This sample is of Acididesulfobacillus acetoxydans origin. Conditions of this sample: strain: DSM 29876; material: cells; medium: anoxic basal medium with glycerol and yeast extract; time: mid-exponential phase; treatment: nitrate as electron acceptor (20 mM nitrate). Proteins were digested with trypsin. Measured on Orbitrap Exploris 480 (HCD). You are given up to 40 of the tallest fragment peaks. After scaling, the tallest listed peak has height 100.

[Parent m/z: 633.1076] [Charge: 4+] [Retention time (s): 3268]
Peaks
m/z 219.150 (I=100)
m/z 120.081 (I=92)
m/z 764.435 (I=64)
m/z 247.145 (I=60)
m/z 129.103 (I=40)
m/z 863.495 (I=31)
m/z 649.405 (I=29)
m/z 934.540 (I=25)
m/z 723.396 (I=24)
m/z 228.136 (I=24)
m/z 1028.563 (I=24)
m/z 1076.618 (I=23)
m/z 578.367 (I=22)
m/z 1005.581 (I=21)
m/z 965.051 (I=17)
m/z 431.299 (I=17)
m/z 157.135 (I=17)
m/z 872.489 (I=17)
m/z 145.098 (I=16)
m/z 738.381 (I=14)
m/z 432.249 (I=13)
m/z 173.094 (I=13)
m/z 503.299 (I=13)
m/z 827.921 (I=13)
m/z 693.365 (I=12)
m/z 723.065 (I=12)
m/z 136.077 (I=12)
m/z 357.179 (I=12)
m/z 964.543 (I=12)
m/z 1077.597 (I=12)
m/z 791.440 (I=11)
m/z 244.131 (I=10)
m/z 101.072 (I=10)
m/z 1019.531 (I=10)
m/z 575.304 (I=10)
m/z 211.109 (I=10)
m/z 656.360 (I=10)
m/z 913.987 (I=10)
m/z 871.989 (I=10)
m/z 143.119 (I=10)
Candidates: {"VFVQEAIYDKFLAAAVDAFGKVK": "very likely"}
Modified residues: none
Molecular formula: C121H185N27O32
Precursor error: +13.2 ppm
Share of listed intensity explained: 74%
Bond coverage: 11 of 22
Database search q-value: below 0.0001
Protein's organism: Acididesulfobacillus acetoxydans
Order not fixed by the main ion series: V1-F2, V3-Q4, E5-I7, Y8-L12, G20-K23
Fragment matches: 219.150 (a2); 120.081 (imm(F)); 764.435 (y7); 247.145 (b2); 129.103 (y1-H2O); 863.495 (y8); 649.405 (y6); 934.540 (y9); 228.136 (VQ internal); 1028.563 (y19(2+)); 1076.618 (y11); 578.367 (y5); 1005.581 (y10); 431.299 (y4); 872.489 (y16(2+) iso1); 432.249 (y8(2+)); 503.299 (y10(2+)); 136.077 (imm(Y)); 357.179 (VQE internal); 244.131 (DK internal); 101.072 (imm(Q)); 871.989 (y16(2+))